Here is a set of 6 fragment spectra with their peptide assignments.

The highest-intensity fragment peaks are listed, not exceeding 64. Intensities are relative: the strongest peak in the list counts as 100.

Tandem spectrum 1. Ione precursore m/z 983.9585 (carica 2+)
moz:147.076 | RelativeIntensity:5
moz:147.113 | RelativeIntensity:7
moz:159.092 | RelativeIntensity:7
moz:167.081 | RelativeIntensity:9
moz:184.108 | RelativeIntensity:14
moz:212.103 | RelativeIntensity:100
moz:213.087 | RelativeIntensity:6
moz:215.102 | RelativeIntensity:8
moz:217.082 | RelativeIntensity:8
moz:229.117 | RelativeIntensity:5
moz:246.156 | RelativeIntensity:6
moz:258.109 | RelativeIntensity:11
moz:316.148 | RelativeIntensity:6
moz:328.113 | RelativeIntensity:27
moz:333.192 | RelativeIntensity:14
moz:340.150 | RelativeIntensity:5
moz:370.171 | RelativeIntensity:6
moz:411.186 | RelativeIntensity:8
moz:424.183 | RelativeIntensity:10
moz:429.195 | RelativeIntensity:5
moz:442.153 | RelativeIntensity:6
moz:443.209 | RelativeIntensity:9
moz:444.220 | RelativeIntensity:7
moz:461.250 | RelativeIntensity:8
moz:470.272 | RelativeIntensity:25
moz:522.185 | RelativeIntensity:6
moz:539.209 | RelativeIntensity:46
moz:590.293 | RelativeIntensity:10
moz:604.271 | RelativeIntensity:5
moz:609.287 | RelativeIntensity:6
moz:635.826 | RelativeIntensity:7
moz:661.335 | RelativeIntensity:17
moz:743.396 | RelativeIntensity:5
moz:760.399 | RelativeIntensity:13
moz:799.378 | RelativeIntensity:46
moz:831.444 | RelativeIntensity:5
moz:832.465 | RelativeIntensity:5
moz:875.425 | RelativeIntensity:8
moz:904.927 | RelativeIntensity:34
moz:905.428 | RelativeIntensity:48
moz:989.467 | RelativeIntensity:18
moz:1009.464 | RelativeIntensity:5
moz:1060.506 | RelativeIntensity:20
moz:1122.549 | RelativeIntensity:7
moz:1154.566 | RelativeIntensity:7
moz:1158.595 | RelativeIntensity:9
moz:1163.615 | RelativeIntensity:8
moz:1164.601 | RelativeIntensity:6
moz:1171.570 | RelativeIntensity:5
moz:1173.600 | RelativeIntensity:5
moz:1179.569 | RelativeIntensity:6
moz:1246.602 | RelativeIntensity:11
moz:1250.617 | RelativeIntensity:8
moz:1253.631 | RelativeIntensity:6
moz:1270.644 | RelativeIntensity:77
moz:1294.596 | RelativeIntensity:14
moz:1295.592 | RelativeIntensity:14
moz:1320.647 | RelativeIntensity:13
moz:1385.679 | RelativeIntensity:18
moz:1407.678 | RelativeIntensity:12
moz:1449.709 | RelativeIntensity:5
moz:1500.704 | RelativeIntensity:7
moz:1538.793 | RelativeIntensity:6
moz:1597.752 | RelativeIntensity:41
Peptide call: SAPNPDDPLANDVAEQWK - 0.99
Marked peaks: 147.113 is y1; 159.092 is immonium W; 184.108 is internal PN-CO; 212.103 is internal PN; 213.087 is internal PD; 215.102 is internal DV; 258.109 is internal EQ; 328.113 is internal PDD; 333.192 is y2; 370.171 is b4; 424.183 is internal PNPD; 442.153 is internal NPDD; 444.220 is y3-NH3; 461.250 is y3; 539.209 is internal PNPDD; 590.293 is y4; 609.287 is internal PDDPLA; 635.826 is y11 2+; 661.335 is y5; 760.399 is y6; 799.378 is y14 2+; 875.425 is y7; 904.927 is y16 2+; 905.428 is y16 2+ isotope; 989.467 is y8; 1060.506 is y9; 1173.600 is y10; 1270.644 is y11; 1385.679 is y12; 1500.704 is y13; 1597.752 is y14

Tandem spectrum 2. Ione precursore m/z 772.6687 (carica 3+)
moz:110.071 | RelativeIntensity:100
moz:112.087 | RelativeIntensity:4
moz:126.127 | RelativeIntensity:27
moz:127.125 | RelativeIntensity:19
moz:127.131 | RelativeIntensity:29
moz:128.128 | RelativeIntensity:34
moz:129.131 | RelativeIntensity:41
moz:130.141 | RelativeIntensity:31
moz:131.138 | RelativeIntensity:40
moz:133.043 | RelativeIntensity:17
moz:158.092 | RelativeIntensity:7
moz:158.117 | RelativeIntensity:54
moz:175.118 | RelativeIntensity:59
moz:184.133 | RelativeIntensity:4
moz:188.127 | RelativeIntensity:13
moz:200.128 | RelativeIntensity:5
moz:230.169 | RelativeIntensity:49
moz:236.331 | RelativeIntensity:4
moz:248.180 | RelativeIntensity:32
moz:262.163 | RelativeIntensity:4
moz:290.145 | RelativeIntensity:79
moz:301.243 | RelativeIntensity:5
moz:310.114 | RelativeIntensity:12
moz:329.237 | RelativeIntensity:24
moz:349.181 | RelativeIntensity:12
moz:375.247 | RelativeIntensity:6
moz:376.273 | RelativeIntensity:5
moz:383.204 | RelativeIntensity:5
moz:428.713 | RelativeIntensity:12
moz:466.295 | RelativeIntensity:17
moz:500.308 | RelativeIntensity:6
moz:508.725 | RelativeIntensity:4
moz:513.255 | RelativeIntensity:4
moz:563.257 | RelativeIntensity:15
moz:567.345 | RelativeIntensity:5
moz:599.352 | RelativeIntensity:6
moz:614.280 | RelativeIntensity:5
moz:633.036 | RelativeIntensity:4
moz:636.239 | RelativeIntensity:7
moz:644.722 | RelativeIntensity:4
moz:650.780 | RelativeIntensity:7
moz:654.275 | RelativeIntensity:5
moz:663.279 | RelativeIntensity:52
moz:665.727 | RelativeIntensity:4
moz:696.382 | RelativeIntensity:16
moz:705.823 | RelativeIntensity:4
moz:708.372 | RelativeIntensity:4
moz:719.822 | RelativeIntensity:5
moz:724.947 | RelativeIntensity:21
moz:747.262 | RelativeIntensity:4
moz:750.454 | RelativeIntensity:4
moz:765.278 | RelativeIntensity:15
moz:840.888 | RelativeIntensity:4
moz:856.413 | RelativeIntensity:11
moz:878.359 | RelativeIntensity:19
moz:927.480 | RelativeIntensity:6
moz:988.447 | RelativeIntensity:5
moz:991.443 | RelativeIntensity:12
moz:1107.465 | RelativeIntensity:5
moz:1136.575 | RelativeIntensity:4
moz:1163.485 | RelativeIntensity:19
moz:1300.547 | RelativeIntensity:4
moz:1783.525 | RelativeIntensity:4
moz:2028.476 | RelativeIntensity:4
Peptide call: TKVHTEC(cam)C(cam)HGDLLEC(cam)ADDR - 0.90
Marked peaks: 110.071 is immonium H; 112.087 is immonium R-NH3; 133.043 is immonium C(cam); 158.092 is y1-NH3; 175.118 is y1; 290.145 is y2; 310.114 is y5-NH3 2+; 508.725 is b8 2+; 636.239 is y5; 650.780 is y11 2+; 654.275 is b11-H2O 2+; 663.279 is b11 2+; 719.822 is b12 2+; 747.262 is y6-H2O; 765.278 is y6; 840.888 is b14 2+; 856.413 is b7; 878.359 is y7; 991.443 is y8; 1163.485 is y10; 1300.547 is y11

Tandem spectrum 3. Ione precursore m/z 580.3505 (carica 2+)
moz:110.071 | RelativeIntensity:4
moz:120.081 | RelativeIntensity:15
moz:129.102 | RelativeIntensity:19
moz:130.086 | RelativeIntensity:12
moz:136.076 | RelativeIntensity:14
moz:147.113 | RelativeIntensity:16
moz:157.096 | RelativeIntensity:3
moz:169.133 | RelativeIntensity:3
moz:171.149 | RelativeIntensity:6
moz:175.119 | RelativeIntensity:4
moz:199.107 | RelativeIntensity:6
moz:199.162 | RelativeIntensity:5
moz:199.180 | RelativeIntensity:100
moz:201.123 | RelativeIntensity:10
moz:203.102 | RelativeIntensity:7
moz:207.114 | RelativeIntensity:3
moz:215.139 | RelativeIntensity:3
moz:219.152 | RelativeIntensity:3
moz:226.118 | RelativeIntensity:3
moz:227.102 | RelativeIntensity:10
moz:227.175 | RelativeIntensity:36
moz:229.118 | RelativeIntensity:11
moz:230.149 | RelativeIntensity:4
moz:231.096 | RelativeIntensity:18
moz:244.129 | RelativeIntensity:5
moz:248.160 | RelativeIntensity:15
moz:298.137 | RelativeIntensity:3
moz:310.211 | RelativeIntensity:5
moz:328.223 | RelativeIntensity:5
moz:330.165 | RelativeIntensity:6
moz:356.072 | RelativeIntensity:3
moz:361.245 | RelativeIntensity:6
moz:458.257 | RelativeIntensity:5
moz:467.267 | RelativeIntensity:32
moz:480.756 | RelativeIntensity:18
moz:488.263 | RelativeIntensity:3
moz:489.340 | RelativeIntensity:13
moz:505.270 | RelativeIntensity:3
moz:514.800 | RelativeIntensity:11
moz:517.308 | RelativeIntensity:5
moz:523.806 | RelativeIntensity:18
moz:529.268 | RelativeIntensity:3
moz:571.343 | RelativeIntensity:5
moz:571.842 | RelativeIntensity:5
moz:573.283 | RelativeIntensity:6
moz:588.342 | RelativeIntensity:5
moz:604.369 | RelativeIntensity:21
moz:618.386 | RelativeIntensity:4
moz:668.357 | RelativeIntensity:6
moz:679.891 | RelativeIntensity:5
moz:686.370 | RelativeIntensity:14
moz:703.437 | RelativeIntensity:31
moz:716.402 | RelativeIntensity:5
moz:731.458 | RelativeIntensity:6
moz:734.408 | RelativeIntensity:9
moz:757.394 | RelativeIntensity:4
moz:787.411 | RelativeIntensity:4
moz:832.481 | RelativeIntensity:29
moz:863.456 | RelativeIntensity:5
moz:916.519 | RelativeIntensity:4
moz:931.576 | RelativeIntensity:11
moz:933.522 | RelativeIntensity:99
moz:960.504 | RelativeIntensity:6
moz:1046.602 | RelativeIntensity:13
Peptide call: LLTEVDKLTK - 0.99
Marked peaks: 129.102 is y1-H2O; 130.086 is y1-NH3; 147.113 is y1; 199.180 is a2; 201.123 is internal EV-CO; 203.102 is internal TE-CO; 215.139 is internal LT; 227.175 is b2; 229.118 is internal EV; 230.149 is y2-H2O; 231.096 is internal TE; 244.129 is internal DK; 248.160 is y2; 310.211 is b3-H2O; 328.223 is b3; 330.165 is internal TEV; 361.245 is y3; 458.257 is y8-H2O 2+; 467.267 is y8 2+; 489.340 is y4; 514.800 is y9-H2O 2+; 523.806 is y9 2+; 571.343 is prec-H2O 2+; 571.842 is prec-NH3 2+; 604.369 is y5; 703.437 is y6; 832.481 is y7; 933.522 is y8; 1046.602 is y9

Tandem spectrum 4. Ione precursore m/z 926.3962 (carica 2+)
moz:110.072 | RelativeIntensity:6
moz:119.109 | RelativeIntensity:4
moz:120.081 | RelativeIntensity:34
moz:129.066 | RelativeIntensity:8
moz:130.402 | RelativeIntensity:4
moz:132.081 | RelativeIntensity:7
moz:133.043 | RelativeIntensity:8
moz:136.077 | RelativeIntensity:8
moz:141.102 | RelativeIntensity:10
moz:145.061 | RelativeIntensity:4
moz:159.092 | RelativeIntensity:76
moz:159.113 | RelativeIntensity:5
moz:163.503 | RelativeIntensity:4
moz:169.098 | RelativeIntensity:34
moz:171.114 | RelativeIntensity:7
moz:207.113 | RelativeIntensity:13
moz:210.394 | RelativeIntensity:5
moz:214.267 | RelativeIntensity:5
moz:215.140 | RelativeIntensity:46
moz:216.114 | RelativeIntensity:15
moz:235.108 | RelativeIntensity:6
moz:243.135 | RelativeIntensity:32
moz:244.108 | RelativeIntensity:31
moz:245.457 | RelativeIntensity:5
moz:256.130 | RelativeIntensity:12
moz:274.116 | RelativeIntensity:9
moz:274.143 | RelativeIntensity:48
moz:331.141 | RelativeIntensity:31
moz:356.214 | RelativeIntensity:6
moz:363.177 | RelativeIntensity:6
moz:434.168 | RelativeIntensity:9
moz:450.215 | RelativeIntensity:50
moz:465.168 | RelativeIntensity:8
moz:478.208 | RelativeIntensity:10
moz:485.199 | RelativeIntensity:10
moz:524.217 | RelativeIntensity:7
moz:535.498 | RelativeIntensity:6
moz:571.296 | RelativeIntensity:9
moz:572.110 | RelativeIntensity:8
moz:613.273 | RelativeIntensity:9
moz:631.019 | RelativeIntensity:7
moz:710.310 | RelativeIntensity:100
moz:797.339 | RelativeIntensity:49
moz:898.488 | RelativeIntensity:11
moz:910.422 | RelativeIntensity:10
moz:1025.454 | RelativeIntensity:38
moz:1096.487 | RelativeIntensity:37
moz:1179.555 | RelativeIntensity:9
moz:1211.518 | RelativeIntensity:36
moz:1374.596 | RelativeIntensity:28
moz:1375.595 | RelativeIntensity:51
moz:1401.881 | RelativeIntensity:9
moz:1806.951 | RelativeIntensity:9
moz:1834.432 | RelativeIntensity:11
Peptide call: FSGWYDADLSPAGHEEA - 0.99
Marked peaks: 110.072 is immonium H; 120.081 is immonium F; 129.066 is internal AG; 136.077 is immonium Y; 141.102 is internal PA-CO; 145.061 is internal SG; 159.092 is immonium W; 169.098 is internal PA; 207.113 is a2; 216.114 is internal GW-CO; 235.108 is b2; 244.108 is internal GW; 256.130 is internal SPA; 274.116 is b3-H2O; 331.141 is internal SGW; 363.177 is internal PAGH; 450.215 is a4; 478.208 is b4; 485.199 is y4; 710.310 is y7; 797.339 is y8; 910.422 is y9; 1025.454 is y10; 1096.487 is y11; 1211.518 is y12

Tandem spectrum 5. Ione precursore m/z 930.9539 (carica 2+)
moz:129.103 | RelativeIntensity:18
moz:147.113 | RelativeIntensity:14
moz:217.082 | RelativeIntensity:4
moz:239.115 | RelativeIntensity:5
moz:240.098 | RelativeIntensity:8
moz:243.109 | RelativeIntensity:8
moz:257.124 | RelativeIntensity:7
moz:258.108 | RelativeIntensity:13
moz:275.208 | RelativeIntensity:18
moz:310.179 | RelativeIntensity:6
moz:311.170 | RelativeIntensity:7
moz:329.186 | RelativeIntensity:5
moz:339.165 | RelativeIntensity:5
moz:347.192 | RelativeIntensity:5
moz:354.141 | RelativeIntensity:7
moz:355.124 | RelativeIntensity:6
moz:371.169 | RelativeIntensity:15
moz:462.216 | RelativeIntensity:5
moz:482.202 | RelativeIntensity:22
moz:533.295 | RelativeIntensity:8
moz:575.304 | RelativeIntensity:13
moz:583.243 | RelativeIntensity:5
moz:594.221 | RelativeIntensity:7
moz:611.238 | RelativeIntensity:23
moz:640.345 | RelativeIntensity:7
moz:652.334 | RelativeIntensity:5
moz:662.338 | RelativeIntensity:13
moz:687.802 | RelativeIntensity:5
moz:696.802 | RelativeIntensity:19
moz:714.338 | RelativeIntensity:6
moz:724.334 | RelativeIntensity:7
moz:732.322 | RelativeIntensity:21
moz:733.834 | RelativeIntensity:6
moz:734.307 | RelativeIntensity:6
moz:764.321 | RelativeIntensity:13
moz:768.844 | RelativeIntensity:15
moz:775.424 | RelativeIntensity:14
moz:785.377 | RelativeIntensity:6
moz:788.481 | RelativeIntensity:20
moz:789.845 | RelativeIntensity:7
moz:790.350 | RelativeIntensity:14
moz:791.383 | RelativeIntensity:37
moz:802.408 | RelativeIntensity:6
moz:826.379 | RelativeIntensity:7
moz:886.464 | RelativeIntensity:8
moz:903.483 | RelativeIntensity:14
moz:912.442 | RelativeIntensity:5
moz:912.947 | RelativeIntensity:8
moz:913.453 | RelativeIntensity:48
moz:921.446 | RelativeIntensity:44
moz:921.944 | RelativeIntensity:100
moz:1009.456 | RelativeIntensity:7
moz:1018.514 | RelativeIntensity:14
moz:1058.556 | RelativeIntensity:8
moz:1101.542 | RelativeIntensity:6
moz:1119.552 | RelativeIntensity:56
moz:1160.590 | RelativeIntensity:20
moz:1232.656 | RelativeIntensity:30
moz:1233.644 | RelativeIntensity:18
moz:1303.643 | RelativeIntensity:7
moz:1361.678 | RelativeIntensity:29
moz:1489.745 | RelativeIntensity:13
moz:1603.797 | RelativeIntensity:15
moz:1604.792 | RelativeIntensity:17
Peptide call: QQNQEITDQLEEEKK with an M+1 precursor - 0.90
Marked peaks: 129.103 is y1-H2O; 147.113 is y1; 217.082 is internal TD; 239.115 is b2-H2O; 240.098 is b2-NH3; 243.109 is internal QN; 257.124 is b2; 258.108 is internal QE; 275.208 is y2; 354.141 is b3-NH3; 371.169 is b3; 482.202 is b4-NH3; 533.295 is y4; 611.238 is b5-NH3; 662.338 is y5; 724.334 is b6-NH3; 775.424 is y6; 802.408 is y13 2+; 886.464 is y7-NH3; 903.483 is y7; 921.446 is prec-H2O 2+; 921.944 is prec-NH3 2+; 1018.514 is y8; 1101.542 is y9-H2O; 1119.552 is y9; 1232.656 is y10; 1361.678 is y11; 1489.745 is y12; 1603.797 is y13; 1604.792 is y13 isotope

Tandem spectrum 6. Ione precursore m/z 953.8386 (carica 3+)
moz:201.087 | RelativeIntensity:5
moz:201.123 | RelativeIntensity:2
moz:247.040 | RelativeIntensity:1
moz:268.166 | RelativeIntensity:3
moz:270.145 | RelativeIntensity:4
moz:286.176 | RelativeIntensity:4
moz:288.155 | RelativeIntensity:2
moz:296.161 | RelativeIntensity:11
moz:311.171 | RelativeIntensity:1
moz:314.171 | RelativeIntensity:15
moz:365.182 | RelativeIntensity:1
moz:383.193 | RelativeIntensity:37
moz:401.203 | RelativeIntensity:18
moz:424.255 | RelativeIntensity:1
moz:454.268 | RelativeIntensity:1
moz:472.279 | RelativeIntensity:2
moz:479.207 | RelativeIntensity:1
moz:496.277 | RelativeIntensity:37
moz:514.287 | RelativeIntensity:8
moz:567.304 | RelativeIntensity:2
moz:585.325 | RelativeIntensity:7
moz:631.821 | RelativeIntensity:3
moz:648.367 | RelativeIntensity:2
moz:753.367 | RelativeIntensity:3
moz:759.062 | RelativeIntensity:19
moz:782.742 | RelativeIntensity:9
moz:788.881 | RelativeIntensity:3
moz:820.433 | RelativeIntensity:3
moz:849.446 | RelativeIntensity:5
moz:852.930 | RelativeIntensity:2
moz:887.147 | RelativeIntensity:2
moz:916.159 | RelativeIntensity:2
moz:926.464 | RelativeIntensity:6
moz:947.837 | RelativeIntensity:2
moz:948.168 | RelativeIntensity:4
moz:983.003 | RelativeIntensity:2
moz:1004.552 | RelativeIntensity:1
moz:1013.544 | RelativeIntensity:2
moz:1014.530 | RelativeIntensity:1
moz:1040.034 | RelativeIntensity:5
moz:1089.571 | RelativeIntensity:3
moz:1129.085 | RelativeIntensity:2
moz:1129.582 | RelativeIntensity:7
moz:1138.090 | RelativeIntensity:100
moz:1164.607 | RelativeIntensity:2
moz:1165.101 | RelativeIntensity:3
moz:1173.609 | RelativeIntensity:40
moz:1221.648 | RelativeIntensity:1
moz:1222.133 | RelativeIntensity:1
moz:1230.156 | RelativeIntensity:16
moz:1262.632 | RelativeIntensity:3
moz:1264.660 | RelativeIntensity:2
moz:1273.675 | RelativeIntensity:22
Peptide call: (ac)-ASLSLAPVNIFKAGADEERAETARLTS - 0.99
Marked peaks: 201.087 is b2; 201.123 is internal SL; 268.166 is internal APV; 270.145 is internal SLS-H2O; 286.176 is a3; 288.155 is internal SLS; 296.161 is b3-H2O; 311.171 is internal PVN; 314.171 is b3; 383.193 is b4-H2O; 401.203 is b4; 424.255 is internal PVNI; 496.277 is b5-H2O; 514.287 is b5; 567.304 is y10 2+; 585.325 is b6; 631.821 is y11 2+; 648.367 is y6; 753.367 is y14 2+; 788.881 is y15 2+; 849.446 is y24 3+; 852.930 is y16 2+; 887.147 is y25 3+; 926.464 is y17 2+; 947.837 is prec-H2O 3+; 948.168 is prec-NH3 3+; 983.003 is y18 2+; 1004.552 is y9; 1040.034 is y19 2+; 1089.571 is y20 2+; 1129.085 is y21-H2O 2+; 1129.582 is y21-NH3 2+; 1138.090 is y21 2+; 1164.607 is y22-H2O 2+; 1165.101 is y22-NH3 2+; 1173.609 is y22 2+; 1221.648 is y23-NH3 2+; 1230.156 is y23 2+; 1262.632 is y11; 1264.660 is y24-H2O 2+; 1273.675 is y24 2+

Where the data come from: The sample is from Homo sapiens. Fragmentation method: HCD.